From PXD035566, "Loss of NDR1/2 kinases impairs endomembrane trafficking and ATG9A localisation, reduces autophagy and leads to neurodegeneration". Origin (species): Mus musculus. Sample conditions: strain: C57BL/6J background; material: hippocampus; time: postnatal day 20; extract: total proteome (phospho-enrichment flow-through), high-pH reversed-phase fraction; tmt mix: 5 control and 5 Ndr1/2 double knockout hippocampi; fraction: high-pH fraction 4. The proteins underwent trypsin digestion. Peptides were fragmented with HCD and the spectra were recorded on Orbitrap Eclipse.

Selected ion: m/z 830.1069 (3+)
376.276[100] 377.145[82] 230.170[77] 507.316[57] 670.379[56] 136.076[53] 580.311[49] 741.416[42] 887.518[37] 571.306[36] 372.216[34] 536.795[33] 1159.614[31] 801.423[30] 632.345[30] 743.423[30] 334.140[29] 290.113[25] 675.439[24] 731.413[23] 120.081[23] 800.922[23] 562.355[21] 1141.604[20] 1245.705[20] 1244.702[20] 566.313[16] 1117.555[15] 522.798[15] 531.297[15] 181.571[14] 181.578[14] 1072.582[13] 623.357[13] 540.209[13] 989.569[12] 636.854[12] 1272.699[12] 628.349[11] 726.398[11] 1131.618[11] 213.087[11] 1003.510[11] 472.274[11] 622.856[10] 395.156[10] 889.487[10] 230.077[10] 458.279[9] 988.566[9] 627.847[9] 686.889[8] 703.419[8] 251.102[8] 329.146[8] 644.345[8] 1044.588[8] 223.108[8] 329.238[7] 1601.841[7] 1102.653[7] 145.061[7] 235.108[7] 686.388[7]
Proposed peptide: [TMT6plex]-RLEDLSESIVNDFAYMK[TMT6plex] [99%]
Elemental formula: C105[13C]8H180N24[15N]2O34S
Mass error: -3.9 ppm
Explained intensity: 72%
Organism: Mus musculus
Observed mass: 2487.299 Da
Peak assignments:
y1: 376.28
y2: 507.32
y3: 670.38
y4: 741.42
y6: 1003.51
y7: 1117.56
b4: 743.42
b4²⁺: 372.22
b6²⁺: 472.27
b7: 1072.58
b7²⁺: 536.80
b8: 1159.61
b8²⁺: 580.31
b9: 1272.70
b9²⁺: 636.85
b10²⁺: 686.39
b12²⁺: 800.92
b4-NH3: 726.40
b8-H2O: 1141.60
b8-H2O²⁺: 571.31
b9-H2O²⁺: 627.85
a7: 1044.59
a8: 1131.62
a9: 1244.70
ND internal: 230.08
AY internal: 235.11
VND internal: 329.15
DFA internal: 334.14
NDF internal: 377.15
immonium F: 120.08
immonium Y: 136.08
whole tag: 230.17
b9-H2O²⁺ isotope: 628.35
b10²⁺ isotope: 686.89
b12²⁺ isotope: 801.42
a9 isotope: 1245.71